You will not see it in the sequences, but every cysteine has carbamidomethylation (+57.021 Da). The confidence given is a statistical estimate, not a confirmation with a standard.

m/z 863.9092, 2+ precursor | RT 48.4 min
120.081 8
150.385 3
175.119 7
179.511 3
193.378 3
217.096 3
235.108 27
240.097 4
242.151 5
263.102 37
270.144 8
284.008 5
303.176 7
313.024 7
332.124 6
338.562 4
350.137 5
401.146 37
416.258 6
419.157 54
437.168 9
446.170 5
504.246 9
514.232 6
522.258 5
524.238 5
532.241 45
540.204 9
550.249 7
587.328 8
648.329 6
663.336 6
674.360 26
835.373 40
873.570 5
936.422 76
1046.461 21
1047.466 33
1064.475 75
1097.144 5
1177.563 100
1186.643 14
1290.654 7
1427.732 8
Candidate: DFSSIIQTCSGN[Deamidated]IQR
Conf.: very high
Alternatives: none close
PTMs: deamidation on N12
Calculated mass: 1725.7992 Da
Backbone bonds with an ion: 10 of 14
Source protein: Syntaxin-12 (STX12, Q86Y82)
Measured neutral mass: 1725.804 Da
Order taken from the database: D1-F2, C9-N12
Peak labels: {"y(1)": 175.119, "y(2)": 303.176, "y(3)": 416.258, "y(7)": 835.373, "y(8)": 936.422, "y(9)": 1064.475, "y(10)": 1177.563, "y(11)": 1290.654, "b(2)": 263.102, "b(3)": 350.137, "b(4)": 437.168, "b(5)": 550.249, "b(6)": 663.336, "y(9)-H2O": 1046.461, "b(3)-H2O": 332.124, "b(4)-H2O": 419.157, "b(5)-H2O": 532.241, "a(2)": 235.108, "a(5)": 522.258, "internal IQ": 242.151, "immonium F": 120.081}

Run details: The sample was sourced from Homo sapiens. Digestion enzyme: trypsin. The fragmentation method was HCD.